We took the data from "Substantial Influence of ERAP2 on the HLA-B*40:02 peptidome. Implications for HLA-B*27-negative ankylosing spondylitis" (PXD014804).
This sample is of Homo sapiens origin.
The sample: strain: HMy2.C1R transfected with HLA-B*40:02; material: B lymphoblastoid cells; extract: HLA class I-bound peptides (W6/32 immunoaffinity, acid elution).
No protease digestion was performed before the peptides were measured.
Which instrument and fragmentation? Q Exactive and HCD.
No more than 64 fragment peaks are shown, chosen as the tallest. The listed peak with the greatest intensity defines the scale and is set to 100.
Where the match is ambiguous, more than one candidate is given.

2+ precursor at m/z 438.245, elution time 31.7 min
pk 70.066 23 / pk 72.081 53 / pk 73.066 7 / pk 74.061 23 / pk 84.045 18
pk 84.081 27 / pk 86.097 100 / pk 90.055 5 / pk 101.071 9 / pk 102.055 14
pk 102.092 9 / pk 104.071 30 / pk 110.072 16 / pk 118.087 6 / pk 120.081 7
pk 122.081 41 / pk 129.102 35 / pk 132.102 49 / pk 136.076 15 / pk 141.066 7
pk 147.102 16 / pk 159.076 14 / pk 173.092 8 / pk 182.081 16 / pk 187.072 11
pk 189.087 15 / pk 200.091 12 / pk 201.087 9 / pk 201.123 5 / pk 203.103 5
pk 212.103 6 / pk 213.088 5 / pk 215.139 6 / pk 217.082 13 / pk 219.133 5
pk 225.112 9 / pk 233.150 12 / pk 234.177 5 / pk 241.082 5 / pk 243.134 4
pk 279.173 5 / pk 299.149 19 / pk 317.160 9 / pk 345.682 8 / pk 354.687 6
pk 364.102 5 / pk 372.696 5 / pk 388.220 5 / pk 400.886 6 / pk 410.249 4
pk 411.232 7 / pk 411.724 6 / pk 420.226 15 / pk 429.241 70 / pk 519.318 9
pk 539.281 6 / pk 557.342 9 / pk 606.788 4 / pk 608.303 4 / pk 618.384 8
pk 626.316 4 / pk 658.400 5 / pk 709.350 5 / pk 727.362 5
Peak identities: y1 +L (132.102), y2 +T (233.150), y5 +KAS (519.318), y6 +V (618.384), b7 2+ (372.696), y2-H2O (215.139), b2-NH3 (241.082), b5-NH3 (539.281), b6-NH3 (626.316), b7-NH3 (727.362), a1 (101.071), prec-H2O 2+ (429.241), internal KAST (388.220), Imm-V (72.081), Imm-T (74.061), Imm-E-H2O (84.045), Imm-K-NH3 (84.081), Imm-L/I (86.097), Imm-E (102.055)
ID: QEVKASTL 95%
Molecular formula: C37H66N10O14; Calculated monoisotopic mass: 874.4760 Da; Matched intensity: 47%; Cleavages seen: 4 of 7; Source protein: E3 ubiquitin-protein ligase RNF213 (RNF213, Q63HN8); Organism: Homo sapiens